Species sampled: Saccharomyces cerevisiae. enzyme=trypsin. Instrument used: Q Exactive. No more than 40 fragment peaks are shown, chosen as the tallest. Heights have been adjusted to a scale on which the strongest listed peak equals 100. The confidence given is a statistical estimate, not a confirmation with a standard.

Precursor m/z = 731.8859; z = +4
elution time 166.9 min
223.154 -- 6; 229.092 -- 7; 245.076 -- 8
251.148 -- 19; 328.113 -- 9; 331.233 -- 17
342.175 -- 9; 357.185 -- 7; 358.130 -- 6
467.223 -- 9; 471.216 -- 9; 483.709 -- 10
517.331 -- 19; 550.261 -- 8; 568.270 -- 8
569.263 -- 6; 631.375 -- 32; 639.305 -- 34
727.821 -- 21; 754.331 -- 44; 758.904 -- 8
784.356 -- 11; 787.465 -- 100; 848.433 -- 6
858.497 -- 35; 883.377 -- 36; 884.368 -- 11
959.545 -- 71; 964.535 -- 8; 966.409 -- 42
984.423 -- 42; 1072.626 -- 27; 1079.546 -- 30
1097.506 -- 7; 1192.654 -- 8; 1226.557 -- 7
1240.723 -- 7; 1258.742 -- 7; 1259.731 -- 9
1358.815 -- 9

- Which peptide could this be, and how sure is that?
  HLSETADETLENNIVSVLTAGVNSVAIK, firm

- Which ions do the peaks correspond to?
  y3 +AIK (331.23) | y5 +SV (517.33) | y6 +N (631.38) | y8 +GV (787.47) | y9 +A (858.50) | y10 +T (959.55) | y11 +L (1072.63) | y13 +SV (1258.74) | b2 +HL (251.15) | b4 +SE (467.22) | b5 +T (568.27) | b6 +A (639.31) | b7 +D (754.33) | b8 +E (883.38) | b9 +T (984.42) | b10 +L (1097.51) | b11 +E (1226.56) | b13^2 +NN (727.82) | b14^2 +I (784.36) | y13-18 (1240.72) | b5-18 (550.26) | b9-18 (966.41) | b9-18^2 (483.71) | a2 (223.15) | internal-NN (229.09) | internal-DE (245.08) | internal-NNI (342.18) | internal-LENN (471.22)

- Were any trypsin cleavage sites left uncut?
  None were missed.